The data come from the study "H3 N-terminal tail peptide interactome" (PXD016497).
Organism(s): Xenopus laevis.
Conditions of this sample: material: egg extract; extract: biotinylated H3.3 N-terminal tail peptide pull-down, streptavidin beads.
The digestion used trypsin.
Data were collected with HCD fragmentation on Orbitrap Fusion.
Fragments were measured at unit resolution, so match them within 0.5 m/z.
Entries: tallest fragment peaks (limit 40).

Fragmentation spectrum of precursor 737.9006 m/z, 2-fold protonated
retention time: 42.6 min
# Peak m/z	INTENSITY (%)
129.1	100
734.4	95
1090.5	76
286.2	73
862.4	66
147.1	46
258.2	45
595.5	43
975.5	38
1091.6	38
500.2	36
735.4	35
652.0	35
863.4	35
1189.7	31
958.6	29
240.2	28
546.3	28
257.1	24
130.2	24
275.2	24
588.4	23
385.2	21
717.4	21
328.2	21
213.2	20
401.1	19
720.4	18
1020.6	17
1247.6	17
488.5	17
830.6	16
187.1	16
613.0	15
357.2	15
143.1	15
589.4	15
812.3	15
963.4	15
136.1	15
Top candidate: GDIVDIKGMGTIQK
Estimated probability: 0.99
Explained intensity: 74% | Cleavages seen: 9 of 13 | Precursor neutral mass: 1473.787 Da | Residues the ladder does not order: G1-D2, G8-M9, G10-I12
Annotated peaks: 129.1 [y1-H2O+]; 147.1 [y1+]; 257.1 [y2-H2O+]; 258.2 [a3+]; 275.2 [y2+]; 286.2 [b3+]; 357.2 [a4+]; 385.2 [b4+]; 488.5 [y9++]; 500.2 [b5+]; 546.3 [y5+]; 595.5 [y11++]; 652.0 [y12++]; 717.4 [y7-NH3+]; 734.4 [y7+]; 735.4 [y7+ isotope]; 862.4 [y8+]; 863.4 [y8+ isotope]; 975.5 [y9+]; 1090.5 [y10+]; 1091.6 [y10+ isotope]; 1189.7 [y11+]